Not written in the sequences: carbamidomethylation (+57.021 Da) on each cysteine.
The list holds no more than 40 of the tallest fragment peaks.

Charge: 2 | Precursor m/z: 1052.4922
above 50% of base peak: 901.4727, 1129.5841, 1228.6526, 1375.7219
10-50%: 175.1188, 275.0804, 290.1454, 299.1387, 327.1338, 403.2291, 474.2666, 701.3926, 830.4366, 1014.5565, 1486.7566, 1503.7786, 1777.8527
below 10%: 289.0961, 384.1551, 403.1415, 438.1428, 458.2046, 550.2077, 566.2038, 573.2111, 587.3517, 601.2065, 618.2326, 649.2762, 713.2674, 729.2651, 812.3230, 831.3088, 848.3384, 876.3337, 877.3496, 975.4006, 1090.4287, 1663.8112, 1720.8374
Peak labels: y10 = 1129.5841, y8 = 901.4727, y11 = 1228.6526, y12 = 1375.7219, y9 = 1014.5565, a2 = 299.1387, y7 = 830.4366, y4 = 474.2666, y1 = 175.1188, y6 = 701.3926, y2 = 290.1454, y13 = 1503.7786, y16 = 1777.8527, y3 = 403.2291, internal-GGC = 275.0804, b2 = 327.1338, y13-NH3 = 1486.7566, internal-CQ = 289.0961, y5 = 587.3517, b7 = 876.3337, b6 = 729.2651, internal-GGCQ = 403.1415, b9 = 1090.4287, b8 = 975.4006, a7 = 848.3384, internal-YGGC = 438.1428, b3 = 384.1551, y14 = 1663.8112, y15 = 1720.8374, b5 = 601.2065, a5 = 573.2111
Best hit: YYGGCQFVDIAENLAIDR
Est. probability: 0.99
Theoretical neutral mass: 2102.9731 Da | Mass error: -1.6 ppm | Intensity explained: 93% | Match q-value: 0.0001 | Neutral mass: 2102.970 Da

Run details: Sample source (organism): Methylocystis hydrogenophila. Sample conditions: strain: SC2; material: cells. Digestion protease: trypsin. Mass spectrometer: Q Exactive.